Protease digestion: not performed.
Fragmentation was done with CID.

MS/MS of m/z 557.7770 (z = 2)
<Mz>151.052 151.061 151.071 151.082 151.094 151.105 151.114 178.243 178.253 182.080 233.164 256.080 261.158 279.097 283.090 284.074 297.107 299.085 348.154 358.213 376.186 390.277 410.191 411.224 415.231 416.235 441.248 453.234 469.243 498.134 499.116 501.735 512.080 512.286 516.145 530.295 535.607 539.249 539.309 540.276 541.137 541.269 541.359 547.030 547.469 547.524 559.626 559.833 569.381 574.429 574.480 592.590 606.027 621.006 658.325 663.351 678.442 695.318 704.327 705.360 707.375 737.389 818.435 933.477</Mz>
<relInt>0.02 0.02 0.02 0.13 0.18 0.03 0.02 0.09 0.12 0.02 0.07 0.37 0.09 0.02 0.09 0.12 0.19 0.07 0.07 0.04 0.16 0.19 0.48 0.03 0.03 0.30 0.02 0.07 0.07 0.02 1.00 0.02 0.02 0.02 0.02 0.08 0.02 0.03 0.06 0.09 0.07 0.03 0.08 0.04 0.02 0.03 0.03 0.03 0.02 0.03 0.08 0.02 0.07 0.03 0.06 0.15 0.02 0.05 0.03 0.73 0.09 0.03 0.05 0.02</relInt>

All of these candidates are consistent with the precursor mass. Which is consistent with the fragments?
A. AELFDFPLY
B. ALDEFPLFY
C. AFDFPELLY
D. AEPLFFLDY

D, namely AEPLFFLDY.

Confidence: 0.95
Annotated peaks:
  182.080 y1
  279.097 y2-H2O
  297.107 y2
  358.213 int. PLF
  376.186 int. FLD
  410.191 y3
  411.224 b4
  539.249 y4-H2O
  540.276 b5-H2O
  704.327 y5
  705.360 b6
  818.435 b7
  933.477 b8